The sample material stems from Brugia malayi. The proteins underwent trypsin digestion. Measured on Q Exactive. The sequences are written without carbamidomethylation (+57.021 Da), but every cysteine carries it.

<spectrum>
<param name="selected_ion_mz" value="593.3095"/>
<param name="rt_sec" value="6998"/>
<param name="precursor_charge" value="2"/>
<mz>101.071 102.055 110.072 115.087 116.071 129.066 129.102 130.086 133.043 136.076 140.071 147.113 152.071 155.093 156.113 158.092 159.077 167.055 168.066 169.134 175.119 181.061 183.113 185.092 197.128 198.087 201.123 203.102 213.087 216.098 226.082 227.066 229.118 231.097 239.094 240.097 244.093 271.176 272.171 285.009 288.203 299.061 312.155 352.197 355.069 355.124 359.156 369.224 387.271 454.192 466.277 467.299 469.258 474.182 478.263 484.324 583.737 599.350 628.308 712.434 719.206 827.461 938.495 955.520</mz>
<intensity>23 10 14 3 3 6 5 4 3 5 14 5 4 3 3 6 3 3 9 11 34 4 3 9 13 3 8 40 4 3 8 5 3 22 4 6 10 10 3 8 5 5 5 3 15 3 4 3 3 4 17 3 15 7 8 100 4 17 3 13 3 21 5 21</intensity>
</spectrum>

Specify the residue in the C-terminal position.
Arginine, R.

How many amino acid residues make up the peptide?
Peptide length = 10 residues.

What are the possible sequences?
TEQDIDPVIR (0.99)

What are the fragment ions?
175.12 = y(1) +R | 288.20 = y(2) +I | 387.27 = y(3) +V | 484.32 = y(4) +P | 599.35 = y(5) +D | 712.43 = y(6) +I | 827.46 = y(7) +D | 955.52 = y(8) +Q | 478.26 = y(8)(2+) | 231.10 = b(2) +TE | 359.16 = b(3) +Q | 474.18 = b(4) +D | 158.09 = y(1)-NH3 | 271.18 = y(2)-NH3 | 467.30 = y(4)-NH3 | 938.50 = y(8)-NH3 | 469.26 = y(8)-H2O(2+) | 213.09 = b(2)-H2O | 203.10 = a(2) | 169.13 = internal-PV-CO | 197.13 = internal-PV | 201.12 = internal-DI-CO | 216.10 = internal-QD-CO | 229.12 = internal-DI | 244.09 = internal-QD | 312.16 = internal-DPV | 101.07 = Q immonium | 102.06 = E immonium

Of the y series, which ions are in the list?
y1, y2, y3, y4, y5, y6, y7 and y8.

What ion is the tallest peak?
The peak at m/z 484.324 is assigned to y(4), which represents the last 4 residues (PVIR), charge 1+.

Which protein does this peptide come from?
BMA-TTR-48 (bma-ttr-47, A0A0H5SPU8), residues 83 to 92.